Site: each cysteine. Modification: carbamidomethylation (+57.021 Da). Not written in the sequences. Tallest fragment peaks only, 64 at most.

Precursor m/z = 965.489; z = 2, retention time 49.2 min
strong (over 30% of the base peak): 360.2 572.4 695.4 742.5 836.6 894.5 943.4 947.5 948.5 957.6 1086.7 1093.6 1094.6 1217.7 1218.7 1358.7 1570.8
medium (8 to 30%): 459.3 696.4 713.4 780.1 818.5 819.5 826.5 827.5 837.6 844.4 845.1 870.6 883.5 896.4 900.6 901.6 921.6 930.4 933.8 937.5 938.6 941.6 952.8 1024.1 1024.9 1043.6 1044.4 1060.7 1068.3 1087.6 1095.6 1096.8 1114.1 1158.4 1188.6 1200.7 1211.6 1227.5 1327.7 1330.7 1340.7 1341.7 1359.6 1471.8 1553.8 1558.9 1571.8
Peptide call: EIEGGNIMESQGILVANR
Certainty: 99%
Modifications: none; Theoretical neutral mass: 1928.9626 Da; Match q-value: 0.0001; Residues whose order the peaks leave open: E1-E3, G4-N6, G12-I13, A16-R18
Peak assignments:
360.2,y3+
459.3,y4+
572.4,y5+
742.5,y7+
870.6,y8+
957.6,y9+
1086.7,y10+
1217.7,y11+
1330.7,y12+
1558.9,y15+
780.1,y15++
713.4,b7+
844.4,b8+
1188.6,b11+
1358.7,b13+
1471.8,b14+
1570.8,b15+
695.4,b7-H2O+
826.5,b8-H2O+
827.5,b8-NH3+
1227.5,b12-H2O+
1340.7,b13-H2O+
1341.7,b13-NH3+
1553.8,b15-NH3+
1087.6,y10+ 13C
1218.7,y11+ 13C
1359.6,b13+ 13C
1571.8,b15+ 13C

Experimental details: Organism: Chlamydomonas reinhardtii. Proteolytic enzyme: trypsin. Spectra were acquired by CID fragmentation. Fragments were measured at unit resolution, so match them within 0.5 m/z.